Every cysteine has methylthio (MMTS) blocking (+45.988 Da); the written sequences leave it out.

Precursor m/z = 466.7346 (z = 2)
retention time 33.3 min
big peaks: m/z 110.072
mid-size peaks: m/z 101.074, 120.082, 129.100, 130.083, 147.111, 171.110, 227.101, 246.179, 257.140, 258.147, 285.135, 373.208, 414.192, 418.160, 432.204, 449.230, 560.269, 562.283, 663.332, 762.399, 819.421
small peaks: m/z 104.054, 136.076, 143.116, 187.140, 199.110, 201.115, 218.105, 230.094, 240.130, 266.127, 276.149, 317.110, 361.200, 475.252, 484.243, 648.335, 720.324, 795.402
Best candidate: HFFQPEK (prob. 0.99)
Monoisotopic mass: 931.4552 Da; Bond coverage: 5 of 6; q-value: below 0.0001; Order taken from the database: P5-E6
Fragment matches: 147.111 [y1], 373.208 [y3], 648.335 [y5], 795.402 [y6], 285.135 [b2], 432.204 [b3], 258.147 [y2-H2O], 484.243 [y4-NH3], 414.192 [b3-H2O], 257.140 [a2], 199.110 [int(PE-CO)], 227.101 [int(PE)], 110.072 [imm H], 120.082 [imm F]
Further peaks fit a co-eluting peptide: LGVTSNDVK, charge 2, m/z 466.76; its peaks: 475.252 [y4], 562.283 [y5], 663.332 [y6], 762.399 [y7], 819.421 [y8]

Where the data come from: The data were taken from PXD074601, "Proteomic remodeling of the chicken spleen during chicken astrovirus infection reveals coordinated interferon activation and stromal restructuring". The sample derives from Gallus gallus. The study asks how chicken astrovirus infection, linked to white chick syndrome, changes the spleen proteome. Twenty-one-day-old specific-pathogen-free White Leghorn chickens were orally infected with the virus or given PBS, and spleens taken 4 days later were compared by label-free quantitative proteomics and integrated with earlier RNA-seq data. Experimental condition: strain: specific-pathogen-free White Leghorn; material: spleen; time: 4 days post-infection. Protease for the digest: trypsin. Spectrometer: Q Exactive.